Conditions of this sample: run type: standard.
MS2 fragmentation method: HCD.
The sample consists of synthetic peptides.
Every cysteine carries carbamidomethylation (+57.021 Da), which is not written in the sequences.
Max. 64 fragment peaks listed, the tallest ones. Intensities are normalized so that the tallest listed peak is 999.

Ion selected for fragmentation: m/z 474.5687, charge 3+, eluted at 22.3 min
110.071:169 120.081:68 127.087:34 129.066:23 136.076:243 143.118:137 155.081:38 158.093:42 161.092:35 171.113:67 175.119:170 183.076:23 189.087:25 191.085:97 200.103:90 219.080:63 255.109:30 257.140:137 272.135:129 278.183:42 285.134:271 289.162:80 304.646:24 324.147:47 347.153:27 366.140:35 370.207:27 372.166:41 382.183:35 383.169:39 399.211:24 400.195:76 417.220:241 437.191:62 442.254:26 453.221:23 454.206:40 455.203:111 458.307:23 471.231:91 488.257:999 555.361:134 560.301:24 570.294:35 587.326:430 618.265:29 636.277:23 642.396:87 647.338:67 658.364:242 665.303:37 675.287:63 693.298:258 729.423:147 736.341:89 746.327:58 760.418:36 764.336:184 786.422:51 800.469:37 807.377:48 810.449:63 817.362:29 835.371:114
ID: HFSTYGAAVAQNR [firm, 99%]
Modifications: none
Elemental formula: C62H92N20O19
Monoisotopic mass: 1420.6848 Da
Precursor error: -0.3 ppm
Neutral mass: 1420.684 Da
Order taken from the database: H1-F2, T4-Y5
Interpreted peaks:
175.119	y1
289.162	y2
417.220	y3
488.257	y4
587.326	y5
658.364	y6
786.422	y8
285.134	b2
372.166	b3
636.277	b5
693.298	b6
347.153	b6++
764.336	b7
835.371	b8
158.093	y1-NH3
272.135	y2-NH3
399.211	y3-H2O
400.195	y3-NH3
471.231	y4-NH3
570.294	y5-NH3
455.203	b4-H2O
618.265	b5-H2O
675.287	b6-H2O
746.327	b7-H2O
817.362	b8-H2O
257.140	a2
665.303	a6
736.341	a7
807.377	a8
129.066	int GA
143.118	int AV-CO
161.092	int ST-CO
171.113	int AV
189.087	int ST
200.103	int AQ
370.207	int AVAQ
110.071	Imm-H
120.081	Imm-F
136.076	Imm-Y